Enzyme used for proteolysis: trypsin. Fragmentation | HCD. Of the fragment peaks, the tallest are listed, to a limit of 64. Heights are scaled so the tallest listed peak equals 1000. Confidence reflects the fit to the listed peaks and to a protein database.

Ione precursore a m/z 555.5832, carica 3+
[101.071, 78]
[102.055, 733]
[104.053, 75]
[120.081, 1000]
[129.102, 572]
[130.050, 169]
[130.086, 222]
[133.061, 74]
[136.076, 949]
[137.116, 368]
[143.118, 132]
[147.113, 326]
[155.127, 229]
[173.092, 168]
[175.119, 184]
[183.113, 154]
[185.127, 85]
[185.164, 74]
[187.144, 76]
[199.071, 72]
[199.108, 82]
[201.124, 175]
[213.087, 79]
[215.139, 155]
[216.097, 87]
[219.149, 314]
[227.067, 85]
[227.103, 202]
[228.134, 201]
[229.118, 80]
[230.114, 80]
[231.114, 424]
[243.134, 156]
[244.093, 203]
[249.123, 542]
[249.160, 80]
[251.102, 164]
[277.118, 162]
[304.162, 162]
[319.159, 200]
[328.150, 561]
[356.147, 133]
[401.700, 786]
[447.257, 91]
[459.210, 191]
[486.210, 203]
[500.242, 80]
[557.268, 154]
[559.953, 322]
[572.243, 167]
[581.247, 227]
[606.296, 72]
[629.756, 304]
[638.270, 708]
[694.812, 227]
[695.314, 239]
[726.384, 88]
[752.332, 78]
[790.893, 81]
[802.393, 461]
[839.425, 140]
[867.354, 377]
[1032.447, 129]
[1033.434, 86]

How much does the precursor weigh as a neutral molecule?
By the relation M = (m/z − 1.00728) × 3, M is 1663.728 Da.

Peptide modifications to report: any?
No reportable modification.

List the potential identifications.
- EFLNEDDPEEKGDK - 99%

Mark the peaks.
{"y1": 147.113, "y3": 319.159, "y4": 447.257, "y7": 802.393, "y7²⁺": 401.700, "y8²⁺": 459.210, "y9": 1032.447, "y10²⁺": 581.247, "y11²⁺": 638.270, "y12²⁺": 694.812, "b2": 277.118, "y1-H2O": 129.102, "y1-NH3": 130.086, "y10-H2O²⁺": 572.243, "y11-NH3²⁺": 629.756, "a1": 102.055, "a2": 249.123, "internal-PE-CO": 199.108, "internal-DP": 213.087, "internal-NE-CO": 216.097, "internal-PE": 227.103, "internal-LN": 228.134, "internal-NE": 244.093, "internal-PEE": 356.147, "imm(F)": 120.081, "y12²⁺ 13C": 695.314}

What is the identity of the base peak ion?
The identity of the m/z 120.081 peak is imm(F): the immonium ion of phenylalanine.

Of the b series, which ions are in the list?
b2.

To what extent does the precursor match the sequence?
The theoretical value, m/z 555.5811, yields a relative error of +3.9 ppm.